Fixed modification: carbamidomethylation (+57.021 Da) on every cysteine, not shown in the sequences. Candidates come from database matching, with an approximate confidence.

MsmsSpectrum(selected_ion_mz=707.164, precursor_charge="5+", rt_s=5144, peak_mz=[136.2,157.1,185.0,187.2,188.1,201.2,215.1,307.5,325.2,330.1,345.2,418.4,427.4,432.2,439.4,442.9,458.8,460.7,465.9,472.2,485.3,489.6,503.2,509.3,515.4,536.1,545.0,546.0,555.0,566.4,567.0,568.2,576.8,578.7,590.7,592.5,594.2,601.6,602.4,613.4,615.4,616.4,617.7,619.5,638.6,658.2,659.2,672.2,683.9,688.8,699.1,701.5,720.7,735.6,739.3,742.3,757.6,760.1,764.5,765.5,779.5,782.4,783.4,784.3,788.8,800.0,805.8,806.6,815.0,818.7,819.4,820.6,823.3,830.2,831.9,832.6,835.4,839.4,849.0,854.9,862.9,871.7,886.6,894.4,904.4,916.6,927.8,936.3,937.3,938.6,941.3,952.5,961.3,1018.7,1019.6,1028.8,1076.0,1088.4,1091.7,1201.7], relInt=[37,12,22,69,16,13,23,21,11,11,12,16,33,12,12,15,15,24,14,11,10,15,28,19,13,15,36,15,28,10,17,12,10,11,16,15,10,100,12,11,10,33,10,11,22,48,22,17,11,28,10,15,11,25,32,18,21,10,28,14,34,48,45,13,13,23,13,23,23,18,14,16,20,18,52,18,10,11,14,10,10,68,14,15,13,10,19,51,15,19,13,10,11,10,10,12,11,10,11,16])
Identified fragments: 136.2 (imm Y), 157.1 (y1-H2O), 187.2 (a2), 215.1 (b2), 345.2 (y3), 432.2 (y4), 485.3 (y5-H2O), 503.2 (y5), 545.0 (y10 2+), 601.6 (y11 2+), 616.4 (y6), 658.2 (y12 2+), 683.9 (b12 2+), 739.3 (y13 2+), 757.6 (b13 2+), 779.5 (y7), 871.7 (b16 2+), 916.6 (y8), 936.3 (b17 2+), 1088.4 (y10), 1201.7 (y11)
Interpretation: TISDLDEHRLVSFGGNEPSYLLATHYLASIGR
Confidence: 0.99
Molecular formula: C157H243N43O50; Calculated mass: 3530.7794 Da; Bonds covered: 15 of 31; Protein: LysR family transcriptional regulator (BK022_18770, A0A1S1NXM7); Position in protein: 179-210; Protein's organism: Methylorubrum extorquens; Residues whose order the peaks leave open: T1-I2, S3-S12, G14-N16, P18-S19, A23-T24, I30-R32

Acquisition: The sample was obtained from Methylorubrum extorquens PA1. Protease for the digest: trypsin. Run on Orbitrap Fusion, fragmented with HCD. Low-resolution MS/MS; allow 0.5 m/z on fragment masses.